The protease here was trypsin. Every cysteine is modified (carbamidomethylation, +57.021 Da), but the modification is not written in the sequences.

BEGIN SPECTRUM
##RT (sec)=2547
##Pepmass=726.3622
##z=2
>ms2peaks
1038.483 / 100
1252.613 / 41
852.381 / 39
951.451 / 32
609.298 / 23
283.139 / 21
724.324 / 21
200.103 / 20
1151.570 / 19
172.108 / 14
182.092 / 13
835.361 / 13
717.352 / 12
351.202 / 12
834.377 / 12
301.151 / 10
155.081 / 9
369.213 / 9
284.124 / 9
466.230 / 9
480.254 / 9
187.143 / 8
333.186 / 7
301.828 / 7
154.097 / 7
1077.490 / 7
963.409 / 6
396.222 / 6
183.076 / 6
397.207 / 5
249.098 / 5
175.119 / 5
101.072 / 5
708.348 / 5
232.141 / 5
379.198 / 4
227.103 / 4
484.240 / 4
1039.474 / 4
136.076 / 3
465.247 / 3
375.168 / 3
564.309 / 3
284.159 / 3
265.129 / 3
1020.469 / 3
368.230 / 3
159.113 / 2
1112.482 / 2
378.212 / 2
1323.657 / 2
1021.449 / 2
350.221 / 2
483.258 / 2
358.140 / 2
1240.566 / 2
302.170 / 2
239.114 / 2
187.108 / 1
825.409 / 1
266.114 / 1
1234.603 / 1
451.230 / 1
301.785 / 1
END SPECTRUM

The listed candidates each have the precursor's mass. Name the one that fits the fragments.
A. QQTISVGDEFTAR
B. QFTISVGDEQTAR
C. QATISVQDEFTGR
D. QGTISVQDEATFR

Pick C, QATISVQDEFTGR. Matching the b and y ions to the spectrum gives 2 for A, 2 for B, 14 for C and 2 for D.

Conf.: secure, 99%
Peak annotations:
175.12 → y1 +R
232.14 → y2 +G
333.19 → y3 +T
480.25 → y4 +F
609.30 → y5 +E
724.32 → y6 +D
852.38 → y7 +Q
951.45 → y8 +V
1038.48 → y9 +S
1151.57 → y10 +I
1252.61 → y11 +T
1323.66 → y12 +A
200.10 → b2 +QA
301.15 → b3 +T
834.38 → y7-H2O
835.36 → y7-NH3
1020.47 → y9-H2O
1021.45 → y9-NH3
1234.60 → y11-H2O
182.09 → b2-H2O
183.08 → b2-NH3
283.14 → b3-H2O
284.12 → b3-NH3
396.22 → b4-H2O
397.21 → b4-NH3
483.26 → b5-H2O
484.24 → b5-NH3
825.41 → b8-H2O
101.07 → a1
172.11 → a2
717.35 → precursor-H2O++
159.11 → SV-CO internal
187.11 → SV internal
284.16 → TIS-H2O internal
302.17 → TIS internal